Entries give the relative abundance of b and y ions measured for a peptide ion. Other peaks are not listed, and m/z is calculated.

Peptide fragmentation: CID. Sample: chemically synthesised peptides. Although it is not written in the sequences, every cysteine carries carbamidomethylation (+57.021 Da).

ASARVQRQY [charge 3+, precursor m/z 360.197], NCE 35
> mz[159.08] = 60 "b2"
> mz[425.24] = 40 "y6^2"
> mz[449.25] = 30 "b8^2"
> mz[460.76] = 1000 "y7^2"
> mz[504.27] = 450 "y8^2"

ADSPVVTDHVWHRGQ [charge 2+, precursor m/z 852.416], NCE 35
> mz[360.20] = 30 "y3"
> mz[460.24] = 10 "y7^2"
> mz[470.22] = 20 "b5"
> mz[497.26] = 80 "y4"
> mz[568.27] = 20 "y9^2"
> mz[569.29] = 20 "b6"
> mz[617.81] = 60 "y10^2"
> mz[667.34] = 20 "y11^2"
> mz[683.34] = 200 "y5"
> mz[715.87] = 110 "y12^2"
> mz[750.87] = 230 "b13^2"
> mz[759.38] = 1000 "y13^2"
> mz[779.38] = 40 "b14^2"
> mz[782.41] = 60 "y6"
> mz[785.37] = 50 "b8"
> mz[919.46] = 270 "y7"
> mz[922.43] = 40 "b9"
> mz[1021.49] = 110 "b10"
> mz[1034.49] = 60 "y8"
> mz[1135.54] = 140 "y9"
> mz[1207.57] = 60 "b11"
> mz[1234.61] = 50 "y10"
> mz[1344.63] = 30 "b12"

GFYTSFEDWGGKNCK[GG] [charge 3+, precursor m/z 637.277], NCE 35
> mz[205.10] = 90 "b2"
> mz[261.16] = 30 "y1"
> mz[360.68] = 30 "y5^2"
> mz[368.16] = 100 "b3"
> mz[389.19] = 80 "y6^2"
> mz[421.19] = 10 "y2"
> mz[469.21] = 100 "b4"
> mz[482.23] = 140 "y7^2"
> mz[535.23] = 30 "y3"
> mz[539.74] = 60 "y8^2"
> mz[556.24] = 50 "b5"
> mz[604.26] = 120 "y9^2"
> mz[677.80] = 260 "y10^2"
> mz[703.31] = 30 "b6"
> mz[720.35] = 30 "y5"
> mz[721.31] = 770 "y11^2"
> mz[745.32] = 20 "b13^2"
> mz[771.84] = 710 "y12^2"
> mz[777.37] = 60 "y6"
> mz[825.34] = 30 "b14^2"
> mz[832.35] = 10 "b7"
> mz[853.37] = 1000 "y13^2"
> mz[947.38] = 20 "b8"
> mz[963.45] = 20 "y7"

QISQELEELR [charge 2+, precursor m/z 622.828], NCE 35
> mz[175.12] = 20 "y1"
> mz[242.15] = 130 "b2"
> mz[288.20] = 380 "y2"
> mz[329.18] = 60 "b3"
> mz[330.19] = 10 "y5^2"
> mz[394.71] = 20 "y6^2"
> mz[417.25] = 610 "y3"
> mz[457.24] = 30 "b4"
> mz[458.74] = 180 "y7^2"
> mz[502.26] = 470 "y8^2"
> mz[546.29] = 860 "y4"
> mz[558.80] = 40 "y9^2"
> mz[586.28] = 90 "b5"
> mz[659.37] = 850 "y5"
> mz[699.37] = 60 "b6"
> mz[788.41] = 670 "y6"
> mz[828.41] = 60 "b7"
> mz[916.47] = 140 "y7"
> mz[957.45] = 70 "b8"
> mz[1003.51] = 1000 "y8"
> mz[1070.54] = 90 "b9"
> mz[1116.59] = 20 "y9"

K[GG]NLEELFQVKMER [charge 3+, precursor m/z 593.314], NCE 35
> mz[175.12] = 30 "y1"
> mz[282.15] = 30 "y4^2"
> mz[300.16] = 40 "b4^2"
> mz[304.16] = 30 "y2"
> mz[331.69] = 30 "y5^2"
> mz[357.19] = 90 "b2"
> mz[364.68] = 10 "b5^2"
> mz[395.72] = 60 "y6^2"
> mz[435.20] = 200 "y3"
> mz[469.25] = 170 "y7^2"
> mz[470.27] = 180 "b3"
> mz[494.76] = 60 "b7^2"
> mz[525.79] = 320 "y8^2"
> mz[558.79] = 110 "b8^2"
> mz[563.30] = 320 "y4"
> mz[599.31] = 40 "b4"
> mz[608.32] = 40 "b9^2"
> mz[654.83] = 530 "y10^2"
> mz[662.37] = 170 "y5"
> mz[672.37] = 50 "b10^2"
> mz[711.38] = 1000 "y11^2"
> mz[728.36] = 130 "b5"
> mz[737.89] = 40 "b11^2"
> mz[768.40] = 640 "y12^2"
> mz[790.42] = 110 "y6"
> mz[802.41] = 110 "b12^2"
> mz[841.44] = 100 "b6"
> mz[937.49] = 50 "y7"
> mz[988.51] = 30 "b7"
> mz[1050.58] = 10 "y8"
> mz[1116.57] = 20 "b8"

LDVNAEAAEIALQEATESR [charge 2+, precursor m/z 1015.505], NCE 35
> mz[391.19] = 100 "y3"
> mz[442.23] = 20 "b4"
> mz[492.24] = 320 "y4"
> mz[513.27] = 50 "b5"
> mz[563.28] = 220 "y5"
> mz[623.82] = 10 "y11^2"
> mz[642.31] = 70 "b6"
> mz[692.32] = 530 "y6"
> mz[694.85] = 10 "y13^2"
> mz[713.35] = 100 "b7"
> mz[784.38] = 130 "b8"
> mz[820.38] = 740 "y7"
> mz[851.92] = 10 "y16^2"
> mz[901.45] = 30 "y17^2"
> mz[913.43] = 340 "b9"
> mz[933.46] = 830 "y8"
> mz[1004.50] = 1000 "y9"
> mz[1026.51] = 150 "b10"
> mz[1097.55] = 460 "b11"
> mz[1117.58] = 620 "y10"
> mz[1210.63] = 350 "b12"
> mz[1246.63] = 580 "y11"
> mz[1317.66] = 420 "y12"
> mz[1338.69] = 240 "b13"
> mz[1388.70] = 360 "y13"
> mz[1467.73] = 160 "b14"
> mz[1517.74] = 150 "y14"
> mz[1538.77] = 250 "b15"
> mz[1588.78] = 50 "y15"
> mz[1639.82] = 60 "b16"
> mz[1702.82] = 10 "y16"
> mz[1768.86] = 150 "b17"
> mz[1855.89] = 30 "b18"

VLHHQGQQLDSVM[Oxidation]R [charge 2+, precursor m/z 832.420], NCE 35
> mz[350.22] = 80 "b3"
> mz[487.28] = 40 "b4"
> mz[508.25] = 160 "y4"
> mz[525.26] = 10 "y9^2"
> mz[615.34] = 140 "b5"
> mz[623.28] = 30 "y5"
> mz[657.81] = 90 "y11^2"
> mz[672.36] = 30 "b6"
> mz[726.34] = 190 "y12^2"
> mz[736.37] = 40 "y6"
> mz[782.89] = 70 "y13^2"
> mz[800.42] = 1000 "b7"
> mz[864.42] = 20 "y7"
> mz[928.47] = 50 "b8"
> mz[992.48] = 20 "y8"
> mz[1041.56] = 30 "b9"
> mz[1049.50] = 120 "y9"
> mz[1156.59] = 150 "b10"
> mz[1177.56] = 80 "y10"
> mz[1314.62] = 110 "y11"
> mz[1342.69] = 10 "b12"
> mz[1489.72] = 20 "b13"

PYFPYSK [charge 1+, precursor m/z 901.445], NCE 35
> mz[261.12] = 30 "b2"
> mz[397.21] = 50 "y3"
> mz[408.19] = 110 "b3"
> mz[494.26] = 1000 "y4"
> mz[505.24] = 40 "b4"
> mz[641.33] = 350 "y5"
> mz[668.31] = 80 "b5"
> mz[755.34] = 170 "b6"
> mz[804.39] = 50 "y6"